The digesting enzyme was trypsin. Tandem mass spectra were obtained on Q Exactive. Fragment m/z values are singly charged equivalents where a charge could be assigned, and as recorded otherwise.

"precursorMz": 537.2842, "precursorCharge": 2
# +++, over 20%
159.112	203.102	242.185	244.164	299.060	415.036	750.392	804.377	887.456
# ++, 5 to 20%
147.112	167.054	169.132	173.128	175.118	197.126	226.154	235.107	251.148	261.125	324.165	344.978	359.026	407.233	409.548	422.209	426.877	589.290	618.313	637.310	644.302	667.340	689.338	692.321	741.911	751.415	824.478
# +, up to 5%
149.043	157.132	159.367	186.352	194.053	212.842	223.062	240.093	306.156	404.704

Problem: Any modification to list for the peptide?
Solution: No modification to report.

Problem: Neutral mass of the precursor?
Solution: 1072.554 Da, calculated as (m/z − 1.00728) × 2.

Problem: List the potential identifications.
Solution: SVHLETYPK (prob. 99%)

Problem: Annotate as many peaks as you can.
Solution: 147.112 y1, 159.112 a2, 226.154 y2-H2O, 244.164 y2, 306.156 b3-H2O, 324.165 b3, 407.233 y3, 637.310 y5, 667.340 b6, 750.392 y6, 887.456 y7

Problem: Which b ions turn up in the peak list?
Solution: b3 and b6.